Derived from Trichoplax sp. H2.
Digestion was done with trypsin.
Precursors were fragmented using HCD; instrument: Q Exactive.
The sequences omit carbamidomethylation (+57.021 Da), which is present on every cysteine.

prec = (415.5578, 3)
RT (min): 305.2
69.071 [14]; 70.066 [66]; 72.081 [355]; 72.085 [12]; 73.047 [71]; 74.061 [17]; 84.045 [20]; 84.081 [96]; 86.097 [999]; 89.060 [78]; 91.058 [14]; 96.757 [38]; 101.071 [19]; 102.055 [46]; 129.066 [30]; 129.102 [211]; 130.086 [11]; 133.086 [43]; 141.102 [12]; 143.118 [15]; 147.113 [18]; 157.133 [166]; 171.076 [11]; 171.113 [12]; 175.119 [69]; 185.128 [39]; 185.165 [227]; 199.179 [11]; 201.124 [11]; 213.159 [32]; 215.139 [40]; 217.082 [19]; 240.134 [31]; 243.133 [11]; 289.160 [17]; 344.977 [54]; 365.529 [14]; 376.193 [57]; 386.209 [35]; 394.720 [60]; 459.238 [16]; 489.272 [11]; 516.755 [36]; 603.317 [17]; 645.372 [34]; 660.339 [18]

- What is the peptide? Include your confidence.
  LVDEKGNLSGGR
ID confidence: 99%
Lower-ranked matches: nothing close

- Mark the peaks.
  175.119 = y1, 289.160 = y3, 376.193 = y4, 489.272 = y5, 603.317 = y6, 660.339 = y7, 394.720 = y8++, 459.238 = y9++, 516.755 = y10++, 213.159 = b2, 386.209 = y8-NH3++, 185.165 = a2, 201.124 = internal-LS, 72.081 = immonium V, 84.045 = immonium E-H2O, 84.081 = immonium K-NH3, 86.097 = immonium L/I, 102.055 = immonium E

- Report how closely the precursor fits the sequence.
  Expected m/z 415.5580; deviation -0.4 ppm.

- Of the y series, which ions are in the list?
  y1, y3, y4, y5, y6, y7, y8, y9 and y10.

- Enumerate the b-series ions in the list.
  b2.

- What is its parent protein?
  Citrate transport protein (TRIADDRAFT_54013, B3RQV6, Trichoplax adhaerens), residues 136 to 147.